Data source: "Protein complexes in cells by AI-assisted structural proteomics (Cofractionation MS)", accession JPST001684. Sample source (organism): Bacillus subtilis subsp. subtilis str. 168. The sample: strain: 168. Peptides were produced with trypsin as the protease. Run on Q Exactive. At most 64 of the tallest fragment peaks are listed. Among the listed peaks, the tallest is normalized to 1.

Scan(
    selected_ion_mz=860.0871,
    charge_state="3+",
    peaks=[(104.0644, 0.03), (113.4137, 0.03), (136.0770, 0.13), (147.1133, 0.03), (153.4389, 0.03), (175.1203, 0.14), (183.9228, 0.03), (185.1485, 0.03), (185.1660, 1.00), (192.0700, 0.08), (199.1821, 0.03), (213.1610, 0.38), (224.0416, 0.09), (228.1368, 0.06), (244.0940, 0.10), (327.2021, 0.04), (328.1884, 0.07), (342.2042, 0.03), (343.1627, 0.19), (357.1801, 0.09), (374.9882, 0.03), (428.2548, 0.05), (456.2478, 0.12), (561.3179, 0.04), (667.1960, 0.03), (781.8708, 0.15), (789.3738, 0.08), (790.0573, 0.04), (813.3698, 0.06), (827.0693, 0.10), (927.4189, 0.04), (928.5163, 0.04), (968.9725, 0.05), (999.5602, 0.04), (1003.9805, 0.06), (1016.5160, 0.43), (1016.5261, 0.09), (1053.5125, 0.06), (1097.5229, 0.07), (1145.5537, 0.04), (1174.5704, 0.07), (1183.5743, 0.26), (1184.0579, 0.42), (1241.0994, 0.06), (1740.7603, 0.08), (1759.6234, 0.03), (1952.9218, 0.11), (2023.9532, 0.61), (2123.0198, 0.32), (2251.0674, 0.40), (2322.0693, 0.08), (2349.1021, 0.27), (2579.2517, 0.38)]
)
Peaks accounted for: y(1) = 175.1203 | y(4) = 561.3179 | y(8) = 1016.5160 | y(14)++ = 813.3698 | y(15) = 1740.7603 | y(16)++ = 927.4189 | y(17) = 1952.9218 | y(18) = 2023.9532 | y(19) = 2123.0198 | y(20)++ = 1097.5229 | y(21) = 2251.0674 | y(22)+++ = 789.3738 | y(23)+++ = 827.0693 | b(2) = 213.1610 | b(3) = 328.1884 | b(5) = 456.2478 | a(2) = 185.1660 | a(5) = 428.2548 | int. GAV = 228.1368 | int. DGA = 244.0940 | int. DGAV = 343.1627 | int. LDGA = 357.1801
Interpretation: VLDGAVAVLDAQSGVEPQTETVWR plus a calcium ion in place of two protons (+37.947 Da), site not determined (90%)
Species: Bacillus subtilis | Neutral mass: 2577.239 Da